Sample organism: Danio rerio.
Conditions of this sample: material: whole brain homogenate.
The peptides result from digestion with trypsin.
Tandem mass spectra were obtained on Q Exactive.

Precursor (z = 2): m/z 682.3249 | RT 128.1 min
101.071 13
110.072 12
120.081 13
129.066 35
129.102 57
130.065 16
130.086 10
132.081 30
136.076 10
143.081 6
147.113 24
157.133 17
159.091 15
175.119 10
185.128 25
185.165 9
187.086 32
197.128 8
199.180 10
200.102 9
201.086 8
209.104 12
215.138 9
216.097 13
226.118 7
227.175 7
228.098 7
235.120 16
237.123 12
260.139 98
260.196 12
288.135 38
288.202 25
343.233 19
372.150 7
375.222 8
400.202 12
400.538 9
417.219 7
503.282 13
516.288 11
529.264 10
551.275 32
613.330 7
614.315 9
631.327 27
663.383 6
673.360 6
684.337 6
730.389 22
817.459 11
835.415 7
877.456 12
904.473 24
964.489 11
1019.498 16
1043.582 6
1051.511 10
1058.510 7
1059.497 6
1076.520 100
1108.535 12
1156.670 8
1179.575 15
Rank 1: TWGDSSVQQDIK (prob. 90%)
Mass error: -4.6 ppm | Explained intensity: 43% | Bonds covered: 7 of 11 | Source protein: Endoplasmic reticulum chaperone BIP (hspa5, Q7SZD3) | Protein positions: 100-111 | Protein's organism: Danio rerio
Peak labels: 1076.52 [y10], 260.14 [a2], 129.10 [y1-18], 288.14 [b2], 147.11 [y1], 904.47 [y8], 1019.50 [y9], 159.09 [immonium W], 503.28 [y4], 101.07 [immonium Q], 260.20 [y2], 130.09 [y1-17], 614.32 [y5-17], 375.22 [y3], 372.15 [internal QQD], 613.33 [y5-18], 1058.51 [y10-18], 1059.50 [y10-17]